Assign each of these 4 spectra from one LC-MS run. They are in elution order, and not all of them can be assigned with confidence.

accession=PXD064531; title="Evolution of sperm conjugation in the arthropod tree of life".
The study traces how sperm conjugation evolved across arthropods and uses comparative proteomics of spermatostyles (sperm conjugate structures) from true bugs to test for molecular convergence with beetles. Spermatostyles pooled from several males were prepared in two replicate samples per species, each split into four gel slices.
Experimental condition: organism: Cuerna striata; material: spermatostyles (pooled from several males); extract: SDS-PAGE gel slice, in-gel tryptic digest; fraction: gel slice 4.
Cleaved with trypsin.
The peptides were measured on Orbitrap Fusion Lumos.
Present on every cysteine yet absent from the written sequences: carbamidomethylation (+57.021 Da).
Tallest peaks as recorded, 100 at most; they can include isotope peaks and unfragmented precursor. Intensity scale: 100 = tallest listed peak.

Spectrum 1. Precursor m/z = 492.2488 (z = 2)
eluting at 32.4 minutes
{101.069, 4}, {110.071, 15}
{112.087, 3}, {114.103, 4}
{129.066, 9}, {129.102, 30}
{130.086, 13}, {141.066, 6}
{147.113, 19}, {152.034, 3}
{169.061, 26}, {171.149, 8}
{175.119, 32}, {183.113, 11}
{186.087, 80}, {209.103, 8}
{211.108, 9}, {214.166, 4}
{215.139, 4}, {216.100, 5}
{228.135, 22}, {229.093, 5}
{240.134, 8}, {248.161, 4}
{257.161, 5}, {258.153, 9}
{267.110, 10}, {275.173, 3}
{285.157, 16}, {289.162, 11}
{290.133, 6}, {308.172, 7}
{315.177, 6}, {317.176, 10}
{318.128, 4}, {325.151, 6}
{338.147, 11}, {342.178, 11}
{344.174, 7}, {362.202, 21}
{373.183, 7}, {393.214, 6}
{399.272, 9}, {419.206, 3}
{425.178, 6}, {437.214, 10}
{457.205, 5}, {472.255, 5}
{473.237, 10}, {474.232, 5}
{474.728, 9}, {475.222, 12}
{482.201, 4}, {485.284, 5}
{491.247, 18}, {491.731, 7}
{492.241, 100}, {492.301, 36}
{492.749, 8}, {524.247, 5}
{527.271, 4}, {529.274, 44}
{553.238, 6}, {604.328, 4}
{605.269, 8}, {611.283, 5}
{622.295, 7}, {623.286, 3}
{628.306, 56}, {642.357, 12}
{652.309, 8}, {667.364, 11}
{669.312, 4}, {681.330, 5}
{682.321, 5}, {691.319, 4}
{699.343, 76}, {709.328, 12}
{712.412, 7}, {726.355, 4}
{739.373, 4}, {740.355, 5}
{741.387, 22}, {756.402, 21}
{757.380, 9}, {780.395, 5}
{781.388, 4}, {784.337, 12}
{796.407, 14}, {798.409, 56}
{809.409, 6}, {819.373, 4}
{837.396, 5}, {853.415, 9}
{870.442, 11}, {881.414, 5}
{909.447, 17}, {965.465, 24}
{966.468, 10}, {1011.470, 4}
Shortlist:
1. GQVAHESQK (0.99)
Share of listed intensity explained: 45%
Bonds covered: 6 of 8
Specificity: one end was not made by the enzyme
Order not fixed by the main ion series: G1-Q2, H5-E6
Matched peaks: 110.071 is imm. H | 129.102 is y1-H2O | 130.086 is y1-NH3 | 147.113 is y1 | 169.061 is b2-NH3 | 186.087 is b2 | 209.103 is internal-AH | 228.135 is internal-QV | 257.161 is a3 | 267.110 is internal-HE | 275.173 is y2 | 285.157 is b3 | 308.172 is internal-VAH | 338.147 is internal-AHE | 362.202 is y3 | 425.178 is internal-AHES | 437.214 is internal-VAHE | 473.237 is y4-H2O | 482.201 is internal-HESQ | 605.269 is b6-NH3 | 611.283 is y5-NH3 | 622.295 is b6 | 628.306 is y5 | 681.330 is y6-H2O | 682.321 is y6-NH3 | 691.319 is b7-H2O | 699.343 is y6 | 709.328 is b7 | 780.395 is y7-H2O | 781.388 is y7-NH3 | 798.409 is y7 | 819.373 is b8-H2O | 909.447 is y8-NH3

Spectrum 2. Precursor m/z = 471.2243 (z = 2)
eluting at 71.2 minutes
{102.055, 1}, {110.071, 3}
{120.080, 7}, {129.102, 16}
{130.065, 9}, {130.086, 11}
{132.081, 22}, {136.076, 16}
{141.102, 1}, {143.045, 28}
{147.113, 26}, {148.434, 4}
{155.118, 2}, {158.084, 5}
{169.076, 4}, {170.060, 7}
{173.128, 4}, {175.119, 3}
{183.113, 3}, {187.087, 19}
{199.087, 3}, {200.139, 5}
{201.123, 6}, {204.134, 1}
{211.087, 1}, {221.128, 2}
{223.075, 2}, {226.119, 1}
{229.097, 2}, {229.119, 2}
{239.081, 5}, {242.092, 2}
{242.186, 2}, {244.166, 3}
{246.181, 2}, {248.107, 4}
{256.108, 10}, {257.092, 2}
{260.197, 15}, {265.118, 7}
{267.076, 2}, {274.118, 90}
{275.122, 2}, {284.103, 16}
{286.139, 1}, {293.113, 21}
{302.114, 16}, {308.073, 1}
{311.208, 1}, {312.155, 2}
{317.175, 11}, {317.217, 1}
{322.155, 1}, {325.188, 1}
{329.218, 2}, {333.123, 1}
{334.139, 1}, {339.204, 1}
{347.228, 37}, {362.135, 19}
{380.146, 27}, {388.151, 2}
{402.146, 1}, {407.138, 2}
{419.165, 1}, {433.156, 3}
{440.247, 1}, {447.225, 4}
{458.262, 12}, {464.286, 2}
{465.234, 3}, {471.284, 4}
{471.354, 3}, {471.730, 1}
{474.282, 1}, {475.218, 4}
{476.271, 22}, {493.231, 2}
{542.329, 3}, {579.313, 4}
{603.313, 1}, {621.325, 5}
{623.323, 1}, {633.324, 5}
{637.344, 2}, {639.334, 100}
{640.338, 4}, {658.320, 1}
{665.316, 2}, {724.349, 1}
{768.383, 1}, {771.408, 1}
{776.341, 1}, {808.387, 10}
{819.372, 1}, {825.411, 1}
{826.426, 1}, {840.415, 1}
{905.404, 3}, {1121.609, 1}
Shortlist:
1. DWYESLK with an M+1 precursor (0.99)
Share of listed intensity explained: 66%
Bonds covered: 6 of 6
Order not fixed by the main ion series: none
Matched peaks: 102.055 is imm. E | 129.102 is y1-H2O | 130.086 is y1-NH3 | 136.076 is imm. Y | 147.113 is y1 | 173.128 is internal-SL-CO | 183.113 is internal-SL-H2O | 201.123 is internal-SL | 242.186 is y2-H2O | 260.197 is y2 | 265.118 is internal-YE-CO | 274.118 is a2 | 275.122 is a2 isotope | 284.103 is b2-H2O | 293.113 is internal-YE | 302.114 is b2 | 329.218 is y3-H2O | 347.228 is y3 | 362.135 is internal-YES-H2O | 380.146 is internal-YES | 458.262 is y4-H2O | 476.271 is y4 | 493.231 is internal-YESL | 621.325 is y5-H2O | 639.334 is y5 | 640.338 is y5 isotope | 808.387 is y6-NH3 | 825.411 is y6

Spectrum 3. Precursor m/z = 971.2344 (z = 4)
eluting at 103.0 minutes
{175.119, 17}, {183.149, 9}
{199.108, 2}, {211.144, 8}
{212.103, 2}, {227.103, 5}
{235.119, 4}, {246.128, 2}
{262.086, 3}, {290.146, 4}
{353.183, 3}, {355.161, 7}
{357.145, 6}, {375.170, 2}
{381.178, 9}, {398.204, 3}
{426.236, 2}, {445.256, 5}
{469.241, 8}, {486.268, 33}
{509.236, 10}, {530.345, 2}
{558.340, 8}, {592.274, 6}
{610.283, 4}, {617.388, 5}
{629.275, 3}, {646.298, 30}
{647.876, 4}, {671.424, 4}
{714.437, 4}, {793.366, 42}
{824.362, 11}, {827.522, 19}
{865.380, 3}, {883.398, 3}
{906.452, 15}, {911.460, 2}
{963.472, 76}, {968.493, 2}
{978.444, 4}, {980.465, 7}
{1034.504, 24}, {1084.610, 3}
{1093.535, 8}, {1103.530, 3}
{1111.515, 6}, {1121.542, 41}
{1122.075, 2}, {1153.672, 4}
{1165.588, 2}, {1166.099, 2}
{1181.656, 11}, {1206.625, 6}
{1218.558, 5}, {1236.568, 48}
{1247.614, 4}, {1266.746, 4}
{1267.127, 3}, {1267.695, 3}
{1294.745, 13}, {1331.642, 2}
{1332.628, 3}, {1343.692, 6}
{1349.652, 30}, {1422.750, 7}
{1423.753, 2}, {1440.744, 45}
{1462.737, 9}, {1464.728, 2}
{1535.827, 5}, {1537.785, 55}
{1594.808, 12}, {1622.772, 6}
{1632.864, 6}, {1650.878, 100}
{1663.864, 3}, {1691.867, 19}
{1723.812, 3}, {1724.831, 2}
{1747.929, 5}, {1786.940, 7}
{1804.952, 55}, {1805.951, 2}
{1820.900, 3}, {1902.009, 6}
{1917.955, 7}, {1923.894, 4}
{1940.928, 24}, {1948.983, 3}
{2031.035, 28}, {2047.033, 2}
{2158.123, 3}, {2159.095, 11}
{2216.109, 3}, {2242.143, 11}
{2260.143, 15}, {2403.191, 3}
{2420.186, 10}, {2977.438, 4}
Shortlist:
1. LPPHLIRPPCLPGSDPGPEQTCLLDSAGLFCPVDR (0.75)
2. something else (0.25)
Matched peaks: 175.119 is y1 | 183.149 is a2 | 199.108 is internal-PE-CO | 211.144 is b2 | 227.103 is internal-PE | 235.119 is internal-PH | 262.086 is internal-TC | 290.146 is y2 | 355.161 is internal-PEQ | 375.170 is internal-TCL | 381.178 is internal-PGPE | 445.256 is b4 | 469.241 is y4-NH3 | 486.268 is y4 | 509.236 is internal-PGPEQ | 530.345 is a5 | 558.340 is b5 | 610.283 is internal-PGPEQT | 617.388 is internal-PHLIR | 629.275 is y5-NH3 | 646.298 is y5 | 647.876 is b11²⁺ | 671.424 is b6 | 714.437 is internal-PPHLIR | 793.366 is y6 | 827.522 is b7 | 906.452 is y7 | 963.472 is y8 | 1034.504 is y9 | 1103.530 is y10-H2O | 1121.542 is y10 | 1122.075 is b21-NH3²⁺ | 1153.672 is a10 | 1181.656 is b10 | 1218.558 is y11-H2O | 1236.568 is y11 | 1266.746 is a11 | 1267.127 is b23²⁺ | 1294.745 is b11 | 1331.642 is y12-H2O | 1332.628 is y12-NH3 | 1349.652 is y12 | 1462.737 is y13 | 1622.772 is y14 | 1632.864 is b15-H2O | 1650.878 is b15 | 1723.812 is y15 | 1747.929 is b16 | 1786.940 is b17-H2O | 1804.952 is b17 | 1805.951 is b17 isotope | 1902.009 is b18 | 2031.035 is b19 | 2159.095 is b20 | 2242.143 is b21-H2O | 2260.143 is b21 | 2420.186 is b22

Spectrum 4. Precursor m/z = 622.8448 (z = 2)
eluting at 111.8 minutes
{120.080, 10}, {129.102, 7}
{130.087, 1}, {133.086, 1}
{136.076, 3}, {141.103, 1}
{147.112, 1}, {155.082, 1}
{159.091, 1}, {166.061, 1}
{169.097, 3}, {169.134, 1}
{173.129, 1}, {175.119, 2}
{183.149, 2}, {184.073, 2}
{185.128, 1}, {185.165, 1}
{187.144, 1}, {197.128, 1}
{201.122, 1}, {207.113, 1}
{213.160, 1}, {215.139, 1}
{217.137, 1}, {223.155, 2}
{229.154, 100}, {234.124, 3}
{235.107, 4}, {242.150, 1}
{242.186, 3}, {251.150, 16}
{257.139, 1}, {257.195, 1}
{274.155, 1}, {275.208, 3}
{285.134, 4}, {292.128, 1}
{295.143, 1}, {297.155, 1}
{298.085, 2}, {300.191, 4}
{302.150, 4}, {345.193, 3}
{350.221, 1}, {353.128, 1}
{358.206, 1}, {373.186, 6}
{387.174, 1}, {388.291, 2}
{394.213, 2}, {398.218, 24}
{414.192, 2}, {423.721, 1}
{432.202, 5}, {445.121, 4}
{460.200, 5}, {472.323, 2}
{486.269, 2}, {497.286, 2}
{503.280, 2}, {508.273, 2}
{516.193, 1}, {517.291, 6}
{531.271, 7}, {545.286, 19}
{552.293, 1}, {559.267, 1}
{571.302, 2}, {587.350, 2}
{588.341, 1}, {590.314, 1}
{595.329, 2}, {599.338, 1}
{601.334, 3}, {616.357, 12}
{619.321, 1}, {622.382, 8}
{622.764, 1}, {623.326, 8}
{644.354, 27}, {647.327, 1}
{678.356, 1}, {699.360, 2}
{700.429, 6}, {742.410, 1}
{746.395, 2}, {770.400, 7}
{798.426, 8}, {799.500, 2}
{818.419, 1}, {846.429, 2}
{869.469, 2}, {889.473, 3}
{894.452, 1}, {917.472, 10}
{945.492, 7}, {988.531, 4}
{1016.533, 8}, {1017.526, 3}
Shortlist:
1. LHFFVPGFAPL (0.99)
Share of listed intensity explained: 64%
Bonds covered: 7 of 10
Specificity: one end was not made by the enzyme
Order not fixed by the main ion series: L1-H2, P6-G7, P10-L11
Matched peaks: 120.080 is imm. F | 141.103 is internal-AP-CO | 155.082 is internal-PG | 169.097 is internal-AP | 169.134 is internal-VP-CO | 197.128 is internal-VP | 223.155 is a2 | 229.154 is y2 | 251.150 is b2 | 257.139 is internal-HF-CO | 285.134 is internal-HF | 295.143 is internal-FF | 300.191 is y3 | 302.150 is internal-PGF | 373.186 is internal-PGFA | 394.213 is internal-FFV | 398.218 is b3 | 432.202 is internal-HFF | 517.291 is a4 | 531.271 is internal-HFFV | 545.286 is b4 | 601.334 is y6 | 616.357 is a5 | 644.354 is b5 | 798.426 is b7 | 945.492 is b8 | 1016.533 is b9